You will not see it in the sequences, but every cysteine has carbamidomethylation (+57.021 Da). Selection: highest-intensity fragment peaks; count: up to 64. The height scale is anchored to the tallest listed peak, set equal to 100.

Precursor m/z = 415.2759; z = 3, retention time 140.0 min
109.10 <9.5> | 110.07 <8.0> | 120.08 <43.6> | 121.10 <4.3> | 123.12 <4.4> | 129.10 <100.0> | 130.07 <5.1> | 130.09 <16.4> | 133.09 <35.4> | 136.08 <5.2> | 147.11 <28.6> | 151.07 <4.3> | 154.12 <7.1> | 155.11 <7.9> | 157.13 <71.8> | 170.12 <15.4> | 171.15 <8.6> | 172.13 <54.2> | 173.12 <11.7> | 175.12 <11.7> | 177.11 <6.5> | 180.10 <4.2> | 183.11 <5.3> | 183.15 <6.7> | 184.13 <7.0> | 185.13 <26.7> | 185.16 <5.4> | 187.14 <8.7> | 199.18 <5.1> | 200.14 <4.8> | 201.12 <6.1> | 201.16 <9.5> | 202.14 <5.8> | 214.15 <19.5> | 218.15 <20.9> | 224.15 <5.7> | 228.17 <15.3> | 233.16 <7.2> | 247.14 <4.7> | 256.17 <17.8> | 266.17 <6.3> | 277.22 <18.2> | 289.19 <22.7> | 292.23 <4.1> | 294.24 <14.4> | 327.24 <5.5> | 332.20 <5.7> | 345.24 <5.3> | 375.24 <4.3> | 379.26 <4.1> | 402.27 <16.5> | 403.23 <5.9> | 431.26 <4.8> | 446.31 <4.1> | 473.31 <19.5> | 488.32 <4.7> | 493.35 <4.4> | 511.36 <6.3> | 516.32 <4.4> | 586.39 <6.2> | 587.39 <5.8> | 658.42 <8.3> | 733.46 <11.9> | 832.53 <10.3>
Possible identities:
1. AIVKVFLALAAK | 0.99
Formula: C61H106N14O13
Error: -0.4 ppm
Bonds covered: 9 of 11
Protein match: DNA-dependent protein kinase catalytic subunit (PRKDC, P78527)
Protein positions: 460-471
Taxon: Homo sapiens
Residues the ladder does not order: A1-I2, V3-K4
Annotated peaks: 129.10: y1-H2O, 157.13: a2, 120.08: immonium F, 147.11: y1, 185.13: b2, 289.19: y3, 218.15: y2, 473.31: y5, 256.17: internal ALA, 402.27: y4, 130.09: y1-NH3, 733.46: y7, 832.53: y8, 658.42: b6, 511.36: b5, 586.39: y6, 201.12: y2-NH3, 332.20: internal FLA, 327.24: internal VKV, 200.14: y2-H2O, 431.26: internal VFLA, 488.32: internal KVFL, 493.35: b5-H2O, 375.24: internal KVF

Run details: The sample under study is from Homo sapiens. The sample: material: peripheral blood mononuclear cells; treatment: untreated control; extract: nuclear proteins; method: Q Exactive LC-MS/MS. Proteins were digested with trypsin. Fragmented using HCD.